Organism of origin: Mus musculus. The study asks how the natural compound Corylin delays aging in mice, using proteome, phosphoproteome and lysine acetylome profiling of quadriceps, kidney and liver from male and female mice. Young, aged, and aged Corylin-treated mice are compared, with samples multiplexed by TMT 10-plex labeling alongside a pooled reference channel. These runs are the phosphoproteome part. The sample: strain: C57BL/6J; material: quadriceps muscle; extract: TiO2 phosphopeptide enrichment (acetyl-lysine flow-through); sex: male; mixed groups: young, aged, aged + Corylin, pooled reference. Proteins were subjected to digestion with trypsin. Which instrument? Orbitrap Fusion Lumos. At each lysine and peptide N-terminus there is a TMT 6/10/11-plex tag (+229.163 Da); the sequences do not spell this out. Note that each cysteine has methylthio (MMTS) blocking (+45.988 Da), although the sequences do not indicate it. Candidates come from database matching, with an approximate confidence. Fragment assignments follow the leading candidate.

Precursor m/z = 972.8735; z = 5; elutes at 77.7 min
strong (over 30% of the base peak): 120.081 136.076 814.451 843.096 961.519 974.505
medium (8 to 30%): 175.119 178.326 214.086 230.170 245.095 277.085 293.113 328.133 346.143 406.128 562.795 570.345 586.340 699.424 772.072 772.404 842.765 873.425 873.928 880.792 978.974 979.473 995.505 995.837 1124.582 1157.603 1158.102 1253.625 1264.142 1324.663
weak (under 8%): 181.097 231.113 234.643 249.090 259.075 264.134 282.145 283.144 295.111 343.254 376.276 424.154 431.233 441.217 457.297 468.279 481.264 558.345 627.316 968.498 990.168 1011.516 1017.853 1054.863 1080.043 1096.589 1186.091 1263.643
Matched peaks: 175.119 is y1 +R, 468.279 is y3 +HR, 234.643 is y3^2, 873.425 is y14^2, 978.974 is y16^2 +PN, 1157.603 is y17^2 +K, 772.072 is y17^3, 1263.643 is y19^2 +PD, 842.765 is y19^3, 995.505 is y23^3, 343.254 is b1 +L, 457.297 is b2 +N, 586.340 is b3 +E, 699.424 is b4 +I, 814.451 is b5 +D, 961.519 is b6 +F, 1124.582 is b7 +Y, 1253.625 is b8 +E, 1324.663 is b9 +A, 558.345 is a3, 1096.589 is a7, 245.095 is internal PM(ox), 249.090 is internal M(ox)T, 259.075 is internal M(ox)E-H2O, 277.085 is internal M(ox)E, 293.113 is internal YE, 295.111 is internal FM(ox), 328.133 is internal PM(ox)T-H2O, 346.143 is internal PM(ox)T, 406.128 is internal M(ox)EE, 424.154 is internal FM(ox)E, 570.345 is internal PDK, 120.081 is imm. F, 136.076 is imm. Y, 230.170 is tag ion, 843.096 is y19^3 isotope, 873.928 is y14^2 isotope, 979.473 is y16^2 isotope, 995.837 is y23^3 isotope, 1158.102 is y17^2 isotope
Potential peptides:
* LNEIDFYEAFM(ox)EEPM(ox)TIPDKPNSEEEIVSFVEEHRR, 90%
Modified residues: oxidation on M11 and oxidation on M15 | Elemental formula: C209[13C]8H329N49[15N]2O71S2 | Precursor error: -0.8 ppm | Share of listed intensity explained: 77% | Cleavages seen: 16 of 35 | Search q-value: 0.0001 | Species: Mus musculus | Neutral mass: 4859.331 Da